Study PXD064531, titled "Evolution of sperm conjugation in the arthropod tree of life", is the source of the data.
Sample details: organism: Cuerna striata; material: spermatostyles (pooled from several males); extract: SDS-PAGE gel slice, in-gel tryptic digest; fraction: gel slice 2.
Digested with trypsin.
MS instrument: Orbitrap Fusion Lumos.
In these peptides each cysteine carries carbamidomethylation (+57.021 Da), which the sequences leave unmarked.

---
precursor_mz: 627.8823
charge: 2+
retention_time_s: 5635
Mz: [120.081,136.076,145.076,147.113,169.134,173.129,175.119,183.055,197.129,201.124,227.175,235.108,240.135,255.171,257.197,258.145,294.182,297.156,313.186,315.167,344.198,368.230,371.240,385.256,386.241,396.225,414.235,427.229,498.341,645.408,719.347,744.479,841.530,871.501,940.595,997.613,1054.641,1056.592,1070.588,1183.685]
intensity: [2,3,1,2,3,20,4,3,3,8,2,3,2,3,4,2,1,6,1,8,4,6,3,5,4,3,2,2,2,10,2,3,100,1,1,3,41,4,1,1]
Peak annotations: 175.119 (y1 +R), 385.256 (y3 +PL), 498.341 (y4 +I), 645.408 (y5 +F), 744.479 (y6 +V), 841.530 (y7 +P), 940.595 (y8 +V), 997.613 (y9 +G), 1054.641 (y10 +G), 201.124 (b2 +TV), 258.145 (b3 +G), 315.167 (b4 +G), 414.235 (b5 +V), 368.230 (y3-17), 240.135 (b3-18), 297.156 (b4-18), 396.225 (b5-18), 173.129 (a2), 386.241 (a5), 169.134 (int VP-28), 197.129 (int VP), 313.186 (int VGGV), 344.198 (int PVF), 120.081 (Imm-F)
Best match: TVGGVPVFIPLR
Confidence: 99%
PTMs: none; Chemical formula: C60H99N15O14; Theoretical neutral mass: 1253.7496 Da; Error: +0.4 ppm; Matched intensity: 87%; Backbone bonds with an ion: 9 of 11; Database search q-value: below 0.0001; Source protein: Aminotransferase class I/classII large domain-containing protein (g.38063, A0A1B6FW25); Order not shown by the fragments: T1-V2, P10-L11